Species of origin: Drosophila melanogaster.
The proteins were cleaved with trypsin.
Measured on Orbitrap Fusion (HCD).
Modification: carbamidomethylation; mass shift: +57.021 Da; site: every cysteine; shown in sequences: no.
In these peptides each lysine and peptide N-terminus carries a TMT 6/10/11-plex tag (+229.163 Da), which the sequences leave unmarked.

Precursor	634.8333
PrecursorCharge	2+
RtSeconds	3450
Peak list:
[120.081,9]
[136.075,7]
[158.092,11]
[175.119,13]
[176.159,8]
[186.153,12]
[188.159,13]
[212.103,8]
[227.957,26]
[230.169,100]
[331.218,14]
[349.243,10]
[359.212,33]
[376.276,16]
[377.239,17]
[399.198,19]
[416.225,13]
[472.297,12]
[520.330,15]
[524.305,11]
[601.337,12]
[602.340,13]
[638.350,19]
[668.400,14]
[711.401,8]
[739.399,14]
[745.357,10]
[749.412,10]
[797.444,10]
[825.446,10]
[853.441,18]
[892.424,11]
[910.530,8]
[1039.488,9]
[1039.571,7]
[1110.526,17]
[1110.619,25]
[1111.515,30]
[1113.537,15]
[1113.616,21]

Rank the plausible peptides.
FFNTNPSGR [very strong]

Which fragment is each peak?
ion	m/z
y1	175.119
y4	416.225
y7	745.357
y8	892.424
b1	377.239
b2	524.305
b3	638.350
b4	739.399
b5	853.441
y1-NH3	158.092
y4-NH3	399.198
a1	349.243
a4	711.401
a5	825.446
F immonium	120.081
tag ion	230.169

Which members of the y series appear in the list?
y1, y4, y7 and y8.

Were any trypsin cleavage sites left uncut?
Missed cleavages: none.

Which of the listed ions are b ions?
b1, b2, b3, b4 and b5.

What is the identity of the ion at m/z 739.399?
The peak at m/z 739.399 is the ion b4, which here means the first 4 residues (FFNT), charge 1+.